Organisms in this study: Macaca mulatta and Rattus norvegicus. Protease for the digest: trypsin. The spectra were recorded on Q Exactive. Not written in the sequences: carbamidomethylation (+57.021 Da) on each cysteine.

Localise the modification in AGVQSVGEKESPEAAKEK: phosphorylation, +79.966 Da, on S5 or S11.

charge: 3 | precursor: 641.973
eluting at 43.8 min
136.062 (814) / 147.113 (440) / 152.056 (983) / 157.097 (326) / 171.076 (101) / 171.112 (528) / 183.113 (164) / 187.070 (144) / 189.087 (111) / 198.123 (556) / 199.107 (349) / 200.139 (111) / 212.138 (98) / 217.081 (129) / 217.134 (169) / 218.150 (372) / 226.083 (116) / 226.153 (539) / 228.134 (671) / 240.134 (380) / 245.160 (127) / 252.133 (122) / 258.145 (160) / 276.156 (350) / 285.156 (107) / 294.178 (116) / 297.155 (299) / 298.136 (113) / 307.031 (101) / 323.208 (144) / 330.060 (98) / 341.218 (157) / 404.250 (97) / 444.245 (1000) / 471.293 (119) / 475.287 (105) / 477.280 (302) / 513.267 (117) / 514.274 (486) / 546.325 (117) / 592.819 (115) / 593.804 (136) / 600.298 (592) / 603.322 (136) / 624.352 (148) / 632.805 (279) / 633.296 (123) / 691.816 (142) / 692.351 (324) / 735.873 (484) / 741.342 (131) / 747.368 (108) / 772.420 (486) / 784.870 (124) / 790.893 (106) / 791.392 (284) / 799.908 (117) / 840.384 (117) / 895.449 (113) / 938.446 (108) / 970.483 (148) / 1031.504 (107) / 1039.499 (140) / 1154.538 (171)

What is seen for y12 2+ at 691.816 and y13 2+ at 741.342 fits S11 and does not fit S5. The modification resides on S11; written in full, AGVQSVGEKES(ph)PEAAKEK.

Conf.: 0.99
Assigned peaks:
228.13: b3
772.42: y7
735.87: y14-H3PO4 2+
147.11: y1
276.16: y2
258.15: y2-H2O
970.48: y9-H3PO4
691.82: y12 2+
741.34: y13 2+
784.87: y14 2+
840.38: y15-NH3 2+
799.91: y15-H3PO4 2+
546.33: y5
200.14: a3
285.16: GVQ internal
475.29: y4
404.25: y3